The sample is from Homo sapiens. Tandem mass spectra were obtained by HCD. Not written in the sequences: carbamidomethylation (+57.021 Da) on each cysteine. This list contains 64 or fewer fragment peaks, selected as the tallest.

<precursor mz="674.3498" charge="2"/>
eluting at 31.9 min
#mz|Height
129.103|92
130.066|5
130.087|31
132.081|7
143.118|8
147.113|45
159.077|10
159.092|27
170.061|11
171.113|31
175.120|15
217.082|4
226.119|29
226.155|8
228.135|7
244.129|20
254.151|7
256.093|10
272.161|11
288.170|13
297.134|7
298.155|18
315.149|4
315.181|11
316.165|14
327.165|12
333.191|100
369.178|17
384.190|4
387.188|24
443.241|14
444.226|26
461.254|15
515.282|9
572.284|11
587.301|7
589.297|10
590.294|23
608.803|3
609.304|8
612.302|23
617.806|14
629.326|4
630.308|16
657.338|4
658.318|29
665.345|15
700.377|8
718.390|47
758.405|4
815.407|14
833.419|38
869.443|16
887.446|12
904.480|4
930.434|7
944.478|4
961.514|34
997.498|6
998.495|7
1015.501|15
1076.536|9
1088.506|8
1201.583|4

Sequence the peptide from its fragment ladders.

Precursor neutral mass is 1346.685 Da (m/z 674.3498, charge state 2+).

The y ladder begins at 19.018 (water plus a proton) and is read from the C-terminus:
y1 147.113: +128.095 = K
y2 333.191: +186.078 = W
y3 461.254: +128.063 = Q
y4 590.294: +129.040 = E
y5 718.390: +128.096 = K
y6 833.419: +115.029 = D
y7 961.514: +128.095 = K
y8 1076.536: +115.022 = D
From the last y ion up to MH+: 271.16 = a gap, left open

b series | from N-terminus | start H+ (1.007):
b2 171.113: +170.106 = tentatively A + V, or G + L/I, order unknown
b3 272.161: +101.048 = T
b4 387.188: +115.027 = D
b5 515.282: +128.094 = K
b6 630.308: +115.026 = D
b7 758.405: +128.097 = K
b8 887.446: +129.041 = E
b9 1015.501: +128.055 = Q
b10 1201.583: +186.082 = W
From: last b ion; to: whole peptide (MH+ - H2O); difference: 128.10 = K

Together the steps give <gap 170.106>TDKDKEQWK, with each open stretch written as its mass.

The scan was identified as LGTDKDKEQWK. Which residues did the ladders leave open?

170.106 Da is LG, whose residues add up to 170.106.
Its calculated mass is 1346.683 Da, and the precursor gives 1346.685.

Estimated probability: 99%
Ions assigned: y1 (147.11) | y2 (333.19) | y3 (461.25) | y4 (590.29) | y5 (718.39) | y6 (833.42) | y7 (961.51) | y8 (1076.54) | y9(2+) (589.30) | y10(2+) (617.81) | b2 (171.11) | b3 (272.16) | b4 (387.19) | b5 (515.28) | b6 (630.31) | b7 (758.41) | b8 (887.45) | b8(2+) (444.23) | b9 (1015.50) | b10 (1201.58) | y1-18 (129.10) | y1-17 (130.09) | y2-18 (315.18) | y2-17 (316.17) | y3-18 (443.24) | y4-18 (572.28) | y5-18 (700.38) | y6-18 (815.41) | y7-17 (944.48) | y10-18(2+) (608.80) | b3-18 (254.15) | b4-18 (369.18) | b6-18 (612.30) | b8-18 (869.44) | b9-18 (997.50) | a2 (143.12) | parent-18(2+) (665.35) | int(GT) (159.08) | int(TD) (217.08) | int(DK) (244.13) | immonium W (159.09) | b9-18 isotope (998.50)